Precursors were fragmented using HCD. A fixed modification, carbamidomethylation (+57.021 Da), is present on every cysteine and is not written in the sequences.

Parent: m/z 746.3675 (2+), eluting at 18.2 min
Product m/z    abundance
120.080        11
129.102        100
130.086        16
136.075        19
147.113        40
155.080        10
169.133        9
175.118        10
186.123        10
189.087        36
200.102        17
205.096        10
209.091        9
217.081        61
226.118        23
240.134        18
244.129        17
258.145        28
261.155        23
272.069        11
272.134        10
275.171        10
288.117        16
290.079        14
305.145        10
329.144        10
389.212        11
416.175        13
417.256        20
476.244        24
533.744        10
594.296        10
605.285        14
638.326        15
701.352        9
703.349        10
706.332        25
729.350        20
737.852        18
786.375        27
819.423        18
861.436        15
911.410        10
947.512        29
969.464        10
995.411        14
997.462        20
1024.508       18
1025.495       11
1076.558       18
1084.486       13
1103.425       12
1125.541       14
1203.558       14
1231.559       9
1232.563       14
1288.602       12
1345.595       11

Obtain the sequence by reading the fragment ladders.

In neutral form, the 2+ precursor at m/z 746.3675 has a mass of 1490.720 Da.

We read the y series from the C-terminus, starting from water plus a proton (19.018):
y1 147.113: +128.095 = K
y2 275.171: +128.058 = Q
y3 389.212: +114.041 = N
y4 476.244: +87.032 = S
y5 605.285: +129.041 = E
y6 706.332: +101.047 = T
y7 819.423: +113.091 = L/I
y8 947.512: +128.089 = K
y9 1076.558: +129.046 = E
Going from the last y ion to the whole peptide (MH+): 415.17 = an unresolved gap

Take a proton (1.007) as the start and read the b series from the N-terminus:
b2 217.081: +216.074 = a mass that would fit D + T, or E + S
b3 288.117: +71.036 = A
b4 416.175: +128.058 = Q

Result: [216.074 Da]AQEKLTESNQK, incomplete where a mass is shown. L is written for L/I.

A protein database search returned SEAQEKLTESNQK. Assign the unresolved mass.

216.074 = SE (calculated 216.075)
The peptide's calculated mass is 1490.721 Da.

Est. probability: 0.99
Peak annotations: 129.102 y1-H2O, 130.086 y1-NH3, 147.113 y1, 189.087 a2, 217.081 b2, 258.145 y2-NH3, 275.171 y2, 288.117 b3, 329.144 EAQ internal, 389.212 y3, 416.175 b4, 476.244 y4, 594.296 y10-NH3^2, 605.285 y5, 638.326 y11^2, 706.332 y6, 737.852 parent-NH3^2, 819.423 y7, 947.512 y8, 1076.558 y9